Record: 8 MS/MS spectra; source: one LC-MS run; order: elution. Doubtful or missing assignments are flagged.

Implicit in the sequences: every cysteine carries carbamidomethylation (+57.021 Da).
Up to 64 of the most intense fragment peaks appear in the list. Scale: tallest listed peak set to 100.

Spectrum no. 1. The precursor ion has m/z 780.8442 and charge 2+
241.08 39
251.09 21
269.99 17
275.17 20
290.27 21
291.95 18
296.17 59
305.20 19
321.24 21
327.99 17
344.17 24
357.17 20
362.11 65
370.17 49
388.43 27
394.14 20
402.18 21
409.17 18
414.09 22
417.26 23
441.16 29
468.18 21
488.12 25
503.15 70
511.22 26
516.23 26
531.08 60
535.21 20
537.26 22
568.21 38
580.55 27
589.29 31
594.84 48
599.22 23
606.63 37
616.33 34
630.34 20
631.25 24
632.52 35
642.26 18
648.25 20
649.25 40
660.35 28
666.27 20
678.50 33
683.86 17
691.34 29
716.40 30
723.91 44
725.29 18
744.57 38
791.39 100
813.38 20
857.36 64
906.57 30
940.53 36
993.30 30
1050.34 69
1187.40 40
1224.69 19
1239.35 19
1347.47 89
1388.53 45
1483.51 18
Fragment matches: 791.39 y7 | 1347.47 y12 | 1050.34 y10 | 857.36 b8 | 723.91 y13++ | 1187.40 y11 | 568.21 b5 | 906.57 y8 | 993.30 y9 | 511.22 b4 | 357.17 b3-NH3 or y3-H2O | 1239.35 b12-H2O
Best hit: NVCHGSDSVE(me)SAER, 50% or NVCHGSDSVESAE(me)R, 35%
Positional isomers that this scan does not fully resolve.

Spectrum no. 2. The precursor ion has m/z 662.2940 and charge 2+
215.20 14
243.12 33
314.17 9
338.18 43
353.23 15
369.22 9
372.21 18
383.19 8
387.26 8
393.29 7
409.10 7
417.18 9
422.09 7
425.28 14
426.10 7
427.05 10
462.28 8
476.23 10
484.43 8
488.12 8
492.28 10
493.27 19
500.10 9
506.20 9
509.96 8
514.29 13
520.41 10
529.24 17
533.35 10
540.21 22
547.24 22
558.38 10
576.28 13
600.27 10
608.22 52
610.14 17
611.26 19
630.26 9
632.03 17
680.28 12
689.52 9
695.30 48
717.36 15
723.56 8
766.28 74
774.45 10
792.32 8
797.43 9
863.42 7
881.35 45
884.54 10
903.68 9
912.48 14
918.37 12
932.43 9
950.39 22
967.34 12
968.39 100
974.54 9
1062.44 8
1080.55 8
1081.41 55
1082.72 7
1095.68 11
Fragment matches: 968.39 y9 | 766.28 y7 | 1081.41 y10 | 608.22 y5 | 695.30 y6 | 881.35 y8 | 338.18 b3-H2O | 243.12 b2 | 540.21 b5-H2O | 950.39 y9-H2O | 493.27 y4 | 611.26 b6-H2O | 215.20 a2 | 425.28 b4-H2O | 476.23 y4-NH3 | 558.38 b5 | 1062.44 b10 | 863.42 y8-H2O | 422.09 y3
Best hit: ELISN(deam)ASDACDK, 99%

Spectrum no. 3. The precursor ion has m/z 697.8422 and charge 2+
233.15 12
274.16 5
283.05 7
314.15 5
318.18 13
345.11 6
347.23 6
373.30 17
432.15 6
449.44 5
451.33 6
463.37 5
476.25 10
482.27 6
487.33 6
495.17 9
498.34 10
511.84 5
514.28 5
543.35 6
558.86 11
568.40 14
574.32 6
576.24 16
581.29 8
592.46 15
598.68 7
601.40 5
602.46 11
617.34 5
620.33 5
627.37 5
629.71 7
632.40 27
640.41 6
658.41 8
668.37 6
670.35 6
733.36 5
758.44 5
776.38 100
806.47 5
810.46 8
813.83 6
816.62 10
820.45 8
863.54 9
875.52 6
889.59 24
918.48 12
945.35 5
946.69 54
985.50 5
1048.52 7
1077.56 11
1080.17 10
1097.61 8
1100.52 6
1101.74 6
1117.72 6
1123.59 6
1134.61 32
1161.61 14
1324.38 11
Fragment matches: 776.38 y8 | 946.69 y10 | 1134.61 y12 | 632.40 y6 | 889.59 y9 | 318.18 b3 | 233.15 a2 | 1077.56 y11 | 558.86 y12-H2O++ | 820.45 b9 | 1117.72 y12-NH3 | 758.44 y8-H2O | 449.44 b4 | 601.40 b6-H2O
Best hit: FLGMGISGGE(me)EGAR, 80% or FLGMGISGGEE(me)GAR, 5%
Positional isomers that this scan does not fully resolve.

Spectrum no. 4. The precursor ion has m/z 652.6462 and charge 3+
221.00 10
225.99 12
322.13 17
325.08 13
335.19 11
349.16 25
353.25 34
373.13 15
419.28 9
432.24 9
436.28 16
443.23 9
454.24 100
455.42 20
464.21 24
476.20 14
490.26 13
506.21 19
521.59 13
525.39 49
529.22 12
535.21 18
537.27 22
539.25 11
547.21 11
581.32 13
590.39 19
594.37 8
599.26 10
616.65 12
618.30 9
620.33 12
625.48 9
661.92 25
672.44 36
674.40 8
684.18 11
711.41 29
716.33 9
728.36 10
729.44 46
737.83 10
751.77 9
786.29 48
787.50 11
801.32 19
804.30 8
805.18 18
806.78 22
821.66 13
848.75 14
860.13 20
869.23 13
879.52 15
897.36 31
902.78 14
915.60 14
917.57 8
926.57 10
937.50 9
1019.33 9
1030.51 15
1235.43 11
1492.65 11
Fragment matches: nothing assigned
Best hit: unidentified

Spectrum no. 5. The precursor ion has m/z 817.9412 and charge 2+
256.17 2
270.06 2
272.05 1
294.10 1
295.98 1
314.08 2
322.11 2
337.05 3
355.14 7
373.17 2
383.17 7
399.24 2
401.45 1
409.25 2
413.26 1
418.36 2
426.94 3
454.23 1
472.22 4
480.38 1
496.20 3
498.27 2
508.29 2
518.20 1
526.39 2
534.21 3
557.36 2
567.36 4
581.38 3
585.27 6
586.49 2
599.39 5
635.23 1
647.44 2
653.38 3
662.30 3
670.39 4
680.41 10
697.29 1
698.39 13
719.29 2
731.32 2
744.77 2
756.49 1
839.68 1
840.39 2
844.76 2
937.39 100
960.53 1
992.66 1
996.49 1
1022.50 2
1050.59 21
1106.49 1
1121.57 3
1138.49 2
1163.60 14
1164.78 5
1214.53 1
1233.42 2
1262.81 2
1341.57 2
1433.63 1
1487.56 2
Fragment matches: 937.39 y9 | 1050.59 y10 | 1163.60 y11 | 698.39 b7 | 680.41 b7-H2O | 355.14 b4-H2O | 585.27 b6 | 1164.78 y11 13C | 472.22 b5 | 567.36 b6-H2O | 670.39 a7 | 534.21 y6 | 1262.81 y12 | 557.36 a6 | 697.29 y7
Best hit: VGDTVLLPE(me)YGGSSVK, 90%

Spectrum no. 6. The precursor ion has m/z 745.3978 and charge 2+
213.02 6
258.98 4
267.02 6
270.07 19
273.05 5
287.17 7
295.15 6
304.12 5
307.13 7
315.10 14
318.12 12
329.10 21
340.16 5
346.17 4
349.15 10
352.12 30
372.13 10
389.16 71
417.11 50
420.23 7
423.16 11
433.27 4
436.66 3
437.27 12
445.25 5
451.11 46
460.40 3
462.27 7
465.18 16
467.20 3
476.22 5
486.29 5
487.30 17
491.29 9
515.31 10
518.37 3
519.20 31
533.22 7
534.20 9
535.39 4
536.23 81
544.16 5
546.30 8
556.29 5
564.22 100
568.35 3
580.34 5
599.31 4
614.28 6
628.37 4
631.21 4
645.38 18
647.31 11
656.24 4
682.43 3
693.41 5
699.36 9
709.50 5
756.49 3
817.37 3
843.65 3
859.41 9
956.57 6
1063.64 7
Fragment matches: nothing assigned
Best hit: unassigned

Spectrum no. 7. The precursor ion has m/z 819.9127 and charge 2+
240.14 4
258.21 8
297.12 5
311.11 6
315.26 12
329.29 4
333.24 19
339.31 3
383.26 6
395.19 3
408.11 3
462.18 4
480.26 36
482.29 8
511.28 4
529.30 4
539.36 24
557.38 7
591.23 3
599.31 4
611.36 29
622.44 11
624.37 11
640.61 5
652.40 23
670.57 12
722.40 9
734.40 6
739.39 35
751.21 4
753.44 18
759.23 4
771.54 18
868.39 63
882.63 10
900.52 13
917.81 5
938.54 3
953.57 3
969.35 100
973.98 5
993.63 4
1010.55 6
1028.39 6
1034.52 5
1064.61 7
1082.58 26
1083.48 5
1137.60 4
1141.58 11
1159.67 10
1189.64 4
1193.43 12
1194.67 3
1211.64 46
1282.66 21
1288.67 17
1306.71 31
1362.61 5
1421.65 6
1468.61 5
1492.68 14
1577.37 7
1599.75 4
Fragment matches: 969.35 y8 | 868.39 y7 | 1211.64 y10 | 480.26 y4 | 739.39 y6 | 1306.71 b12 | 611.36 y5 | 1082.58 y9 | 539.36 b6-H2O | 652.40 b7-H2O | 1282.66 y11 | 333.24 y3 | 771.54 b8 | 753.44 b8-H2O | 1288.67 b12-H2O | 1492.68 b14 | 900.52 b9 | 670.57 b7 | 315.26 y3-H2O | 1141.58 b11-H2O | 1159.67 b11 | 882.63 b9-H2O | 722.40 y6-NH3 | 258.21 b3 | 1064.61 y9-H2O | 557.38 b6 | 1421.65 b13 | 1010.55 b10-H2O | 1468.61 y13 | 1083.48 y9 13C | 329.29 a4 | 529.30 a6 | 240.14 b3-H2O | 339.31 b4-H2O
Best hit: GLSVAELTQ(deam)QMFDAK, 99%

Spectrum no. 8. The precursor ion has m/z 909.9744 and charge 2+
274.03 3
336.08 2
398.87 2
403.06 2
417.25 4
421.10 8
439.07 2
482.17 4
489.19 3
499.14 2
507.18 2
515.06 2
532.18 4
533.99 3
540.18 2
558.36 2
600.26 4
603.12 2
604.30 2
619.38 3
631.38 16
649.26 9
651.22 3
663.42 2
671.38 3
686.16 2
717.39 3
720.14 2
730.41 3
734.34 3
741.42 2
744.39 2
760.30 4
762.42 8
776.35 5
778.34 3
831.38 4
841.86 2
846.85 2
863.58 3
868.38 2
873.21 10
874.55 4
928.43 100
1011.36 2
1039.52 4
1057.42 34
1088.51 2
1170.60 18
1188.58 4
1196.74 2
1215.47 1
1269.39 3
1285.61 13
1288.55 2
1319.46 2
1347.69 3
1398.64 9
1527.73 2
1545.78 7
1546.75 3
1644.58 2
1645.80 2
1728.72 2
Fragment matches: 928.43 y8 | 1057.42 y9 | 1170.60 y10 | 631.38 y5 | 1285.61 y11 | 1398.64 y12 | 649.26 b5 | 421.10 b3 | 762.42 b6 | 1188.58 b10 | 1039.52 y9-H2O | 831.38 y7 | 532.18 y4 | 417.25 y3 | 730.41 y6 | 734.34 a6 | 403.06 b3-H2O
Best hit: CIFLDLEPTVVDE(me)VR, 85%

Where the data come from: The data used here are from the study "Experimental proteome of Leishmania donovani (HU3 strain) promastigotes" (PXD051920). The material is from Leishmania donovani. Sample details: strain: HU3; material: promastigote cells; time: mid-logarithmic growth phase; medium: RPMI with 10% fetal bovine serum and hemin. Peptides were produced with trypsin as the protease. The instrument used was LTQ Orbitrap Velos. Low-resolution MS/MS; allow 0.5 m/z on fragment masses.